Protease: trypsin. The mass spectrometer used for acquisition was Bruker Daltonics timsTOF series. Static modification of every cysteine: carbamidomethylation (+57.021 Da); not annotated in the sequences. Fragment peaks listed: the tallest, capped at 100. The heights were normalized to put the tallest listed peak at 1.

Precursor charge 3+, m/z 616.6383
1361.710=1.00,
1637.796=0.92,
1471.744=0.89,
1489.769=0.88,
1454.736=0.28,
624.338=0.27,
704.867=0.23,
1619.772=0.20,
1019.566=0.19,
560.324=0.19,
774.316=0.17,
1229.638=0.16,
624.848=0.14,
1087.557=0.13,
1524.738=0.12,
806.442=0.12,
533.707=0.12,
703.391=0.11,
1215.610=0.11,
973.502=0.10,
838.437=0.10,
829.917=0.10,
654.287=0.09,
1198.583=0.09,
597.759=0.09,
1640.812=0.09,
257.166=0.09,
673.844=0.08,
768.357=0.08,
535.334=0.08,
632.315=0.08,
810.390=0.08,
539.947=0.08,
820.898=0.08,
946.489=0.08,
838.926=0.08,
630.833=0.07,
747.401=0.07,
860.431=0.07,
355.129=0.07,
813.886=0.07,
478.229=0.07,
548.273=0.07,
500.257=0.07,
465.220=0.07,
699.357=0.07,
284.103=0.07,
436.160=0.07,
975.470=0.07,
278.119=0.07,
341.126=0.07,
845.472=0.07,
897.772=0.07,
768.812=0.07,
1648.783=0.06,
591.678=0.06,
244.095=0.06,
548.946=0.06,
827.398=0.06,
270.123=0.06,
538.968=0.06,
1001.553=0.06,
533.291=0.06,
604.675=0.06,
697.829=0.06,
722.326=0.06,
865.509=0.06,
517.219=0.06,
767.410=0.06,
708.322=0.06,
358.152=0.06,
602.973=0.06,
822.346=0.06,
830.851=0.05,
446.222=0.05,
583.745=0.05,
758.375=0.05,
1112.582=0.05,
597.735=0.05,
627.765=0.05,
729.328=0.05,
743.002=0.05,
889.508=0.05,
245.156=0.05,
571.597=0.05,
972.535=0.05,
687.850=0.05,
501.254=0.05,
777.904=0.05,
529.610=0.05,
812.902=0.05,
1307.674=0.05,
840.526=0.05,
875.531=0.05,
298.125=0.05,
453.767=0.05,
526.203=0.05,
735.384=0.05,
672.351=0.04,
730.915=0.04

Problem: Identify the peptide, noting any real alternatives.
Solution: GDWQNEVNVRDFIQK
How sure: 99%

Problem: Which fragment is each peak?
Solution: y4 535.334; y6 +RD 806.442; y8 +NV 1019.566; y10 2+ +EV 624.338; y11 +N 1361.710; y12 +Q 1489.769; y13 2+ +W 838.437; b10 1198.583; y8-H2O 1001.553; y11-H2O 2+ 672.351; y12-H2O 1471.744; y13-NH3 2+ 829.917; b3-H2O 341.126; b12-NH3 2+ 722.326

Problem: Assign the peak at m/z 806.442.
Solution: At m/z 806.442: y6, corresponding to the last 6 residues (RDFIQK), charge 1+.

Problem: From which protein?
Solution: Formate acetyltransferase 1 (pflB, P09373, Escherichia coli), residues 18 to 32.

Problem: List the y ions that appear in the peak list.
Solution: y4, y6, y8, y10, y11, y12 and y13.